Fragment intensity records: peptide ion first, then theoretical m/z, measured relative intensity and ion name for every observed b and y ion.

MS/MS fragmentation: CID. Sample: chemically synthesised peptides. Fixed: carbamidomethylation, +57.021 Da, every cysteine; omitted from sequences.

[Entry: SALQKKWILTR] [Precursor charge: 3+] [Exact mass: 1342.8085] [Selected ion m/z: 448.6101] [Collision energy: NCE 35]
159.076[10] b2|175.119[6] y1|251.671[1] y4^2+|272.160[13] b3|276.167[8] y2|328.708[2] b6^2+|344.711[10] y5^2+|389.251[59] y3
400.219[7] b4|408.758[10] y6^2+|421.748[21] b7^2+|472.806[19] y7^2+|478.290[16] b8^2+|502.335[38] y4|528.314[43] b5|534.832[3] b9^2+
536.835[13] y8^2+|585.356[4] b10^2+|593.377[100] y9^2+|628.896[5] y10^2+|656.409[13] b6|688.414[18] y5|816.509[5] y6|842.488[1] b7
944.604[2] y7

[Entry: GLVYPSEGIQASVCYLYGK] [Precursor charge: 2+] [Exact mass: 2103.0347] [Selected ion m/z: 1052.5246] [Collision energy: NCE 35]
367.198[4] y3|433.245[3] b4|480.282[3] y4|530.297[1] b5|643.345[3] y5|746.372[4] b7|803.393[15] b8|836.406[100] y15^2+
902.444[5] y7|916.477[8] b9|917.938[37] y16^2+|967.472[5] y17^2+|989.476[16] y8|1060.513[8] y9|1115.573[5] b11|1188.572[19] y10
1202.605[3] b12|1301.674[8] b13|1358.677[17] y12|1461.704[2] b14|1487.720[4] y13|1574.752[4] y14|1624.768[2] b15|1671.805[37] y15
1737.852[4] b16|1834.868[2] y16|1900.915[3] b17

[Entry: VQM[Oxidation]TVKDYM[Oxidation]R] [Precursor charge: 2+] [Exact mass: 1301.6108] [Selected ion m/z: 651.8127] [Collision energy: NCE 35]
228.134[17] b2|485.218[100] y3|538.249[67] y8^2+|600.245[50] y4|602.278[50] y9^2+|728.340[83] y5|818.408[83] b7|827.408[17] y6
928.456[33] y7|1075.491[33] y8

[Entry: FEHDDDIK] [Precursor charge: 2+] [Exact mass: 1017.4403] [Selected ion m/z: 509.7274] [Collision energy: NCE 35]
147.113[3] y1|260.197[58] y2|277.118[5] b2|371.672[49] y6^2+|375.224[4] y3|414.177[7] b3|436.193[5] y7^2+|436.675[1] b7^2+
490.251[9] y4|529.204[3] b4|605.278[11] y5|644.231[5] b5|742.337[31] y6|759.258[100] b6|871.379[3] y7|872.342[12] b7

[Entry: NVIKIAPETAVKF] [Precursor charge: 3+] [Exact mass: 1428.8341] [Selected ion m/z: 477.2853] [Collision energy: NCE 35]
166.086[18] y1|214.119[16] b2|228.152[2] b4^2+|283.171[18] y5^2+|284.694[3] b5^2+|294.181[5] y2|320.213[8] b6^2+|327.203[11] b3
368.739[12] b7^2+|393.250[22] y3|396.219[61] y7^2+|431.737[8] y8^2+|433.261[96] b8^2+|455.298[5] b4|464.287[21] y4|483.785[8] b9^2+
488.279[3] y9^2+|519.303[20] b10^2+|552.327[17] y10^2+|565.334[34] y5|568.382[23] b5|608.869[78] y11^2+|632.885[100] b12^2+|639.419[99] b6
658.403[8] y12^2+|694.377[4] y6|791.430[5] y7|865.514[9] b8|1037.599[1] b10|1136.667[8] b11

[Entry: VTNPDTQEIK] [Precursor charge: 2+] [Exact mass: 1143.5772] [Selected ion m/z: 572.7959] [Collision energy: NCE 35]
201.123[8] b2|260.197[4] y2|315.166[7] b3|389.239[2] y3|415.716[5] y7^2+|472.738[67] y8^2+|517.298[1] y4|523.262[12] y9^2+
527.246[2] b5|618.346[3] y5|733.373[4] y6|830.425[100] y7|885.395[4] b8|944.468[52] y8|998.479[4] b9|1045.516[2] y9

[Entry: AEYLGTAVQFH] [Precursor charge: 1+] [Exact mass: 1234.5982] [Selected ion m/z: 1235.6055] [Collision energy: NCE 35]
364.150[1] b3|431.204[18] y3|477.234[2] b4|530.272[32] y4|534.256[4] b5|601.309[24] y5|635.304[6] b6|702.357[14] y6
706.341[20] b7|759.378[59] y7|805.409[35] b8|872.462[39] y8|933.468[29] b9|1035.526[100] y9|1080.536[82] b10|1164.568[6] y10

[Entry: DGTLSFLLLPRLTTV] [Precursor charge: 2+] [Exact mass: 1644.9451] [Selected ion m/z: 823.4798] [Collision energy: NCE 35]
589.367[3] y5|607.351[3] b11^2+|621.288[3] b6|663.893[3] b12^2+|686.420[100] y6|714.417[4] b13^2+|734.372[10] b7|764.940[16] b14^2+
765.966[8] y14^2+|799.504[33] y7|847.456[20] b8|912.588[16] y8|960.540[43] b9|1025.672[8] y9|1057.593[2] b10|1172.740[4] y10
1213.694[2] b11|1259.772[4] y11|1326.778[2] b12|1427.826[2] b13

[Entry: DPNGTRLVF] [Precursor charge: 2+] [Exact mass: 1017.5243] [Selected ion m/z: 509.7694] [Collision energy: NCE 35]
166.086[21] y1|213.087[6] b2|265.155[6] y2|321.154[3] b6^2+|327.130[2] b3|377.696[18] b7^2+|378.239[4] y3|384.151[3] b4
403.730[11] y7^2+|427.230[100] b8^2+|452.256[16] y8^2+|485.199[4] b5|534.340[4] y4|635.388[6] y5|641.300[9] b6|692.409[14] y6
754.384[24] b7|806.452[8] y7|853.453[38] b8

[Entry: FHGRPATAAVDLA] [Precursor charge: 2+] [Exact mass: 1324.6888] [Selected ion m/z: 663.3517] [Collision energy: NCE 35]
285.135[5] b2|455.238[8] b9^2+|488.271[2] y5|498.257[3] b4|504.772[18] b10^2+|562.286[86] b11^2+|589.817[3] y12^2+|618.828[100] b12^2+
767.395[1] b7|828.446[2] y9|838.432[3] b8|909.469[6] b9|1008.537[6] b10|1041.569[8] y11|1123.564[5] b11

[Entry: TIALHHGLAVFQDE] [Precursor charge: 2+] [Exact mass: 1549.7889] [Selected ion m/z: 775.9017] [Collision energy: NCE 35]
263.087[2] y2|286.176[2] b3|365.703[2] b7^2+|391.146[19] y3|399.260[5] b4|457.764[8] b9^2+|507.298[15] b10^2+|508.246[3] y9^2+
536.319[4] b5|538.214[36] y4|576.775[2] y10^2+|580.832[14] b11^2+|633.317[4] y11^2+|637.283[14] y5|644.862[34] b12^2+|668.836[17] y12^2+
673.378[13] b6|702.375[91] b13^2+|708.320[8] y6|725.378[2] y13^2+|730.399[5] b7|821.404[1] y7|843.484[20] b8|878.425[4] y8
914.521[30] b9|1013.589[100] b10|1015.484[8] y9|1152.543[11] y10|1160.657[36] b11|1265.627[3] y11|1288.716[4] b12|1336.664[5] y12
1403.743[2] b13